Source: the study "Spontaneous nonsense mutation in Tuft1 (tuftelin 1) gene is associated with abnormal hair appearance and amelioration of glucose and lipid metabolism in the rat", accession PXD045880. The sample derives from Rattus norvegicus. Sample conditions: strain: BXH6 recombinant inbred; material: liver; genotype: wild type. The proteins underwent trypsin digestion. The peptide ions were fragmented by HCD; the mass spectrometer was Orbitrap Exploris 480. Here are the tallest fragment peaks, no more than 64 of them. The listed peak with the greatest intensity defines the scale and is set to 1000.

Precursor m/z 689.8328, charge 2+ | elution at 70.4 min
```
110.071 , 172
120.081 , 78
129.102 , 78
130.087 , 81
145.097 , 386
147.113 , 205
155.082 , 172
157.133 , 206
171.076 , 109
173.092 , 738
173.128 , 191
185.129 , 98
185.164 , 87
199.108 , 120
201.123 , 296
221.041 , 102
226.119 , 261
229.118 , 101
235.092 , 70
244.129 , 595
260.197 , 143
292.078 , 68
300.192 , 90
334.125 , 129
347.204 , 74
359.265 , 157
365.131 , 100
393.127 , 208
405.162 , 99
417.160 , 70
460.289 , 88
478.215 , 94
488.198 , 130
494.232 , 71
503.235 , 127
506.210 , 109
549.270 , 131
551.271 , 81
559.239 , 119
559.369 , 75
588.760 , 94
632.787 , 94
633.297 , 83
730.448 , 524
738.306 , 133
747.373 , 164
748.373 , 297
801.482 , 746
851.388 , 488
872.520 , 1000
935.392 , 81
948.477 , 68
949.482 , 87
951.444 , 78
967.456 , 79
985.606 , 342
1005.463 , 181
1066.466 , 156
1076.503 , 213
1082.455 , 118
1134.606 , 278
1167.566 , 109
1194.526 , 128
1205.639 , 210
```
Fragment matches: 347.204 = y3 +TAR; 460.289 = y4 +I; 951.444 = y8; 1066.466 = y9 +D; 1194.526 = y10 +Q; 185.129 = b2 +AI; 588.760 = y10-H2O++; 157.133 = a2
Candidate peptides:
1. AIQDDC(mmts)QVITAR (fairly high)
Calculated monoisotopic mass: 1377.6381 Da | Bonds covered: 5 of 11 | Protein match: Vacuolar protein sorting-associated protein 51 homolog (Vps51, A6HZC7) | Residues: 221-232 | Observed mass: 1377.651 Da | Order taken from the database: A1-I2, D5-V8, T10-R12